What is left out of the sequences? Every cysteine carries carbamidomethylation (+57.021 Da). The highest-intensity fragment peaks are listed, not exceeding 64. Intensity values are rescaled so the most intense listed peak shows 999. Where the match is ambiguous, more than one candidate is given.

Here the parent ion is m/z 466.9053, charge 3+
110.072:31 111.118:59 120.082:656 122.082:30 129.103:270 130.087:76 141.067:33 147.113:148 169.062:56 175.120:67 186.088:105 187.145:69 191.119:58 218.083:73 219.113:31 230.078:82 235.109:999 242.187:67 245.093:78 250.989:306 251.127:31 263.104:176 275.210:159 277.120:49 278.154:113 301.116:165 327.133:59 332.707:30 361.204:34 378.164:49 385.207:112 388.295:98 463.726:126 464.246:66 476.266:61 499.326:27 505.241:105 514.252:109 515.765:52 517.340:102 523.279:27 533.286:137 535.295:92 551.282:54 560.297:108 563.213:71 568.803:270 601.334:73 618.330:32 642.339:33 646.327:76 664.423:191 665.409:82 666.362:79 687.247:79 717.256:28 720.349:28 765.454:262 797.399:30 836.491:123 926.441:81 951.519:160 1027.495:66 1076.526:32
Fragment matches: {"147.11": "y1 +K", "275.21": "y2 +K", "388.30": "y3 +I", "517.34": "y4 +E", "332.71": "y5++ +F", "765.45": "y6 +T", "836.49": "y7 +A", "951.52": "y8 +D", "476.27": "y8++", "533.29": "y9++ +N", "568.80": "y10++ +A", "642.34": "y11++ +F", "263.10": "b2 +N(+0.98)F", "563.21": "b5 +AND", "129.10": "y1-H2O", "130.09": "y1-NH3", "499.33": "y4-H2O", "245.09": "b2-H2O", "235.11": "a2", "186.09": "int AN", "191.12": "int FA-CO", "219.11": "int FA", "230.08": "int ND", "242.19": "int IK", "277.12": "int FE", "301.12": "int AND", "120.08": "imm(F)"}
Candidate peptides:
  N(+0.98)FANDATFEIKK - 0.99
Formula: C63H95N15O21
Precursor mass error: +8.1 ppm
Share of listed intensity explained: 62%
Backbone bonds with an ion: 11 of 11
Taxon: Homo sapiens
Precursor neutral mass: 1397.694 Da

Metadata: Taxon: Homo sapiens. Protein cleavage by trypsin. The method of fragmentation was HCD.